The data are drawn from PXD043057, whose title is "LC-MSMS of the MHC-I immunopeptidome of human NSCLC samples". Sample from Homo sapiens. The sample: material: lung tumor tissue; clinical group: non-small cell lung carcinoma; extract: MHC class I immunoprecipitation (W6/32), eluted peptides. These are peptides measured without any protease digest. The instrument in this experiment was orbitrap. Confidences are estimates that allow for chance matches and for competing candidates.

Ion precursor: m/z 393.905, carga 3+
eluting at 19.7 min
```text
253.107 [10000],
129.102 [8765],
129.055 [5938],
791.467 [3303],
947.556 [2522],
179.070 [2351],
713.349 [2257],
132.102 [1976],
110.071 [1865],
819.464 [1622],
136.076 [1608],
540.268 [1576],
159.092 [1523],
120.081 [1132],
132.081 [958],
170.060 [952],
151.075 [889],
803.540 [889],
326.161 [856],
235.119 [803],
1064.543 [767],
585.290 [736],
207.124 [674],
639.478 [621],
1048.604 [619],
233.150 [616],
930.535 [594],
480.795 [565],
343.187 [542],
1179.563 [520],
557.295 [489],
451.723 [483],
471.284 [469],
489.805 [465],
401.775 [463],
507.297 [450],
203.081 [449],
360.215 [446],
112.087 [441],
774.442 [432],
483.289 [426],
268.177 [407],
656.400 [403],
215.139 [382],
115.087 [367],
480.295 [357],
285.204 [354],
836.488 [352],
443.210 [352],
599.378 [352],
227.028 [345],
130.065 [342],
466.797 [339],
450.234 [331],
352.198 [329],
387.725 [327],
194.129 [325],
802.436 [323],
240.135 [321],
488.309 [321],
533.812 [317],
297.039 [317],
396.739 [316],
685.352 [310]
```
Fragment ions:
y1 +L	132.102
y2 +T	233.150
b2 +WR	343.187
b3 +K	471.284
b4 +K	599.378
b5 +G	656.400
b6 +Y	819.464
b7 +K	947.556
b8 +T	1048.604
y2-H2O	215.139
y8-H2O²⁺	488.309
b2-NH3	326.161
b6-NH3	802.436
b7-NH3	930.535
a6	791.467
int. GYKT	450.234
imm R-NH3	112.087
imm Y	136.076
imm W	159.092
Top candidate: WRKKGYKTL, probability 0.99
Modifications: none
Elemental formula: C56H90N16O12
Bond coverage: 7 of 8
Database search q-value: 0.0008
Taxon: Homo sapiens
Order not shown by the fragments: W1-R2